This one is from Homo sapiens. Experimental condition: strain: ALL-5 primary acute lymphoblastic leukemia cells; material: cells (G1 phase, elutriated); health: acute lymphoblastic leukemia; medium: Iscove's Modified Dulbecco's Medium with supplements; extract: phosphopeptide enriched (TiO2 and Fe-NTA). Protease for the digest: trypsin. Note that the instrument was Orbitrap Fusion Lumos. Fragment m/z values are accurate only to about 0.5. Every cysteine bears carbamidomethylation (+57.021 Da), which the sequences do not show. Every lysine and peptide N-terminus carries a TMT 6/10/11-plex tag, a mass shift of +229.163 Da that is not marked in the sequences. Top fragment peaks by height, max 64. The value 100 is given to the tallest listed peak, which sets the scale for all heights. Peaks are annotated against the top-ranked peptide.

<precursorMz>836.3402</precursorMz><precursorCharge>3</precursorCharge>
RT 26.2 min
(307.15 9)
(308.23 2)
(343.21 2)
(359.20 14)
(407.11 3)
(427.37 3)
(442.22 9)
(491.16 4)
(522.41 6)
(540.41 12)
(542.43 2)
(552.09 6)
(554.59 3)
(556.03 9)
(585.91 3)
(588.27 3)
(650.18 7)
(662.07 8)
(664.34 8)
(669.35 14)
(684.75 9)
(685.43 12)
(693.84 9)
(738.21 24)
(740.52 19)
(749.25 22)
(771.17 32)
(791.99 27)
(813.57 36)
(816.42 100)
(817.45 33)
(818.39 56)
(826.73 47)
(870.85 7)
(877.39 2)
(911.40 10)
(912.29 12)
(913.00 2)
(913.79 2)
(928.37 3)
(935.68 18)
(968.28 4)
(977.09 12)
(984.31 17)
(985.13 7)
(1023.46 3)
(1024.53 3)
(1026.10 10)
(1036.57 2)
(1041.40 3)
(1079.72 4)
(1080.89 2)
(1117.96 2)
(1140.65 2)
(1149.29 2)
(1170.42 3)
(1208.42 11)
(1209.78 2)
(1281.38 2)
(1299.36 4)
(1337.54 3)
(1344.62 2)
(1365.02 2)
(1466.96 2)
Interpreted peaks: y3 +PSR at 359.20, y7 at 912.29, y8 +E at 1041.40, y9 +E at 1170.42, y9 2+ at 585.91, y10 +E at 1299.36, y10 2+ at 650.18, b1 +L at 343.21, b6 at 911.40, b9 +PAE at 1208.42, b10 +E at 1337.54, b15 2+ at 984.31, y4-H3PO4 at 442.22, y8-H2O at 1023.46, b6-H3PO4 at 813.57, b9-H3PO4 2+ at 556.03, b11-H3PO4 2+ at 684.75, b12-H3PO4 2+ at 749.25, b14-H3PO4 2+ at 870.85, b15-H3PO4 2+ at 935.68, b16-H3PO4 2+ at 1026.10, b18-H3PO4 2+ at 1117.96, y4 or b8 2+ at 540.41, y5 or b10 2+ at 669.35
Sequence: LSEGS(ph)QPAEEEEDQET(ph)PSR
Confidence: 55%
Next best: LS(ph)EGSQPAEEEEDQET(ph)PSR (35%); LSEGS(ph)QPAEEEEDQETPS(ph)R (5%)
These differ only in where the modification sits.
Measured neutral mass: 2505.999 Da